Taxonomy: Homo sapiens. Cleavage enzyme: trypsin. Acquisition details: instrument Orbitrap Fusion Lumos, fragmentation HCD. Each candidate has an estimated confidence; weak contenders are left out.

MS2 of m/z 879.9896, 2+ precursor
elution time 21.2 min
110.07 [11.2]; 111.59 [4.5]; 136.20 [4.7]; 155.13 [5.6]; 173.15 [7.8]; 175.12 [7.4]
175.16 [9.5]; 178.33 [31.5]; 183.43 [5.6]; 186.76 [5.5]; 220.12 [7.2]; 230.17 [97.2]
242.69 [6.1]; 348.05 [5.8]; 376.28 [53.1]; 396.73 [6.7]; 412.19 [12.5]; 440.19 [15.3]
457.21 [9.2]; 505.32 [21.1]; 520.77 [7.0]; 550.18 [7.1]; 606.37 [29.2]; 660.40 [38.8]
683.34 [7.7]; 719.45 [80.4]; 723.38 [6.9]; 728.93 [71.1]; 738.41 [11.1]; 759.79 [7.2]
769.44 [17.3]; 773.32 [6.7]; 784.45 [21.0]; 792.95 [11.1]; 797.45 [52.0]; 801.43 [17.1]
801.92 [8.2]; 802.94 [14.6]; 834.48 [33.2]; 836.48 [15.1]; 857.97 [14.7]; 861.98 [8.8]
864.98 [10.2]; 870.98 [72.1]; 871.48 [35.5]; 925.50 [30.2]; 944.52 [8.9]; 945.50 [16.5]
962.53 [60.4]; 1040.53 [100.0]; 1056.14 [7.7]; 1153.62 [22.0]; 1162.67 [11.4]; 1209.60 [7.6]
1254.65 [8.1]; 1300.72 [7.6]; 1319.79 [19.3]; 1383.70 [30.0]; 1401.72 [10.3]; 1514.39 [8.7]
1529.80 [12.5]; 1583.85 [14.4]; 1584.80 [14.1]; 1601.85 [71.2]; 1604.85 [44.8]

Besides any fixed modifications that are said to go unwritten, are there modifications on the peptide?
Yes. To report: a TMT 6/10/11-plex tag on K5 and a TMT 6/10/11-plex tag on K11.

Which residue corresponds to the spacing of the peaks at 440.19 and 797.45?
Between the peaks lies a gap of 357.26, matching lysine (K) with a TMT 6/10/11-plex tag, for which the residue mass is 357.26.

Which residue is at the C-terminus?
Lysine, K.

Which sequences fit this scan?
* SSQHK(tmt)QDLTEK(tmt): almost certain

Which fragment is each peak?
imm(H) (110.07), whole tag (230.17), y1 (376.28), a4 (412.19), b4 (440.19), y2 (505.32), b7++ (520.77), y3 (606.37), y7++ (660.40), b10-H2O++ (683.34), y4 (719.45), y8++ (728.93), internal HK(tmt)QD (738.41), y9-NH3++ (784.45), y9++ (792.95), b5 (797.45), y5 (834.48), y10++ (836.48), precursor-H2O++ (870.98), precursor-NH3++ (871.48), b6 (925.50), y6-H2O (944.52), y6-NH3 (945.50), y6 (962.53), b7 (1040.53), b8 (1153.62), y7 (1319.79), b10 (1383.70)

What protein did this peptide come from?
Cytoskeleton-associated protein 4 (CKAP4, Q07065), residues 178 to 188.